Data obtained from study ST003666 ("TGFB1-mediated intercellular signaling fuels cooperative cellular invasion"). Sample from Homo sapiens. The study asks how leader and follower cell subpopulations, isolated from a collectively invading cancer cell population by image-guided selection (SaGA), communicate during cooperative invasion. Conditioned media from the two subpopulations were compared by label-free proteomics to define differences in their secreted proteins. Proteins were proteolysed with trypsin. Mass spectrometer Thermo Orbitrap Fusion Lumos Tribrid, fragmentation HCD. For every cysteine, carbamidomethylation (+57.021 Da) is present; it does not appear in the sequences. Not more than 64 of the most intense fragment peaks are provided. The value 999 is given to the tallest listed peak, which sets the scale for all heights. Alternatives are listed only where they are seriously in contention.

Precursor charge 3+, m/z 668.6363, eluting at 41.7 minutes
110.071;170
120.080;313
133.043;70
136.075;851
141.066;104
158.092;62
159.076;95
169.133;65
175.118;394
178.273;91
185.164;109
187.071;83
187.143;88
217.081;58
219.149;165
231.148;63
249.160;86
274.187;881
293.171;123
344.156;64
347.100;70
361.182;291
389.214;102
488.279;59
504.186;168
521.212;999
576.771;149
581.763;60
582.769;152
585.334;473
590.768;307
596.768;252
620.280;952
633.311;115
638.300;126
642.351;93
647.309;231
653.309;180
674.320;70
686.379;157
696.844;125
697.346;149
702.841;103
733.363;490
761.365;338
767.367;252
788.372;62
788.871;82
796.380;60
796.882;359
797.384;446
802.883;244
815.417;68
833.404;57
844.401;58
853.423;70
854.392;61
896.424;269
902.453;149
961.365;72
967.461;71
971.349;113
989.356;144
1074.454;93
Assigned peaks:
m/z 175.118: y1
m/z 274.187: y2
m/z 389.214: y3
m/z 488.279: y4
m/z 585.334: y5
m/z 293.171: y5^2
m/z 686.379: y6
m/z 815.417: y7
m/z 902.453: y8
m/z 187.071: b2
m/z 989.356: b9
m/z 158.092: y1-17
m/z 971.349: b9-18
m/z 159.076: a2
m/z 961.365: a9
m/z 120.080: immonium F
Proposed peptide: ADMDQFTASISETPVDVR and a sodium ion in place of a proton (+21.982 Da), position not fixed by the fragments (0.90)
Protein match: Amyloid beta precursor like protein 2 (APLP2, Q06481) | Position in protein: 570-587 | Neutral mass: 2002.887 Da